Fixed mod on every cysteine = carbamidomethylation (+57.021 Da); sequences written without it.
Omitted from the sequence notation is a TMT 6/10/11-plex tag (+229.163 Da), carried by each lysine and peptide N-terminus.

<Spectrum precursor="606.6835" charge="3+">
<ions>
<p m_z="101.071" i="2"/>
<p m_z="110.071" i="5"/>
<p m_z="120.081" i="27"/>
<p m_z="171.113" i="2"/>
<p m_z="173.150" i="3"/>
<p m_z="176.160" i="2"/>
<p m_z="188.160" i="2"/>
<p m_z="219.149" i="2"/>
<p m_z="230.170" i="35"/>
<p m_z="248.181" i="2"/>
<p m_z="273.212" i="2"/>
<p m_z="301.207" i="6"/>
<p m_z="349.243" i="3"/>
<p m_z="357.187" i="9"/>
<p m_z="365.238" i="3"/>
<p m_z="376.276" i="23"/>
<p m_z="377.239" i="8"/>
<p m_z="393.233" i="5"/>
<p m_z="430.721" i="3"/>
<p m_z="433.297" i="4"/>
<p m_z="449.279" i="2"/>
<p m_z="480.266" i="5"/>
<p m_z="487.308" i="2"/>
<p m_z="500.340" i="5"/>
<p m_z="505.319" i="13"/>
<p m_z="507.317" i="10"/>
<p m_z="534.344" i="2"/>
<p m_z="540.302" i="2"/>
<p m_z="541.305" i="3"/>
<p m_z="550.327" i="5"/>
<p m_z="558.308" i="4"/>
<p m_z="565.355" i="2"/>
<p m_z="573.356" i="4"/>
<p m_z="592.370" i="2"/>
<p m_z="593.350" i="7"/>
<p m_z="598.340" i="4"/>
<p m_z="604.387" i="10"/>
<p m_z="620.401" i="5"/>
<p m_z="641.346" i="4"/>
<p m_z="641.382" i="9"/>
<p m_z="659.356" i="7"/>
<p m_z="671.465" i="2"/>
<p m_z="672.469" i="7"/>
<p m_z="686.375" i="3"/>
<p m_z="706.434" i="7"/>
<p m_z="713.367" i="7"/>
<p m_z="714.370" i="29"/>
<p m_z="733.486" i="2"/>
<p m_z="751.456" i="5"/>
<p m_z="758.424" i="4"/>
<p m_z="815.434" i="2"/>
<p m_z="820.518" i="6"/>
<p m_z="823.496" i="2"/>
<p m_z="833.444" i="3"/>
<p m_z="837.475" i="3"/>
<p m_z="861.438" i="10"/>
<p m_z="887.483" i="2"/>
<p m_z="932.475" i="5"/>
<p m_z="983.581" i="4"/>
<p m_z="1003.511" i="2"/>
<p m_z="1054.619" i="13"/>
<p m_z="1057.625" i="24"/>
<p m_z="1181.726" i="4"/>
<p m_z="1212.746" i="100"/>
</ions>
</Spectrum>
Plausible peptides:
1) VNDTVQIDLGTGK	90%
Chemical formula: C73[13C]8H138N18[15N]2O26 | Precursor mass error: -0.7 ppm | Cleavages seen: 6 of 12
Ion assignments: {"Q immonium": 101.07, "intact tag": 230.17, "y1": 376.28, "y2": 433.30, "y3": 534.34, "b3-H2O": 540.30, "b3": 558.31, "y4-H2O": 573.36, "b4-H2O": 641.35, "b4": 659.36, "b5": 758.42}

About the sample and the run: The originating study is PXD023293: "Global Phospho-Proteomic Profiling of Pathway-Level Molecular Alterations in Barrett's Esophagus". Biological source: Homo sapiens. Experimental condition: material: esophageal biopsy; multiplexed: Barrett's esophagus, paired adjacent normal and non-Barrett's control biopsies. Cleavage enzyme: trypsin. Instrument used: Q Exactive HF-X. Where isotope peaks gave a fragment's charge, it was converted to its singly charged m/z.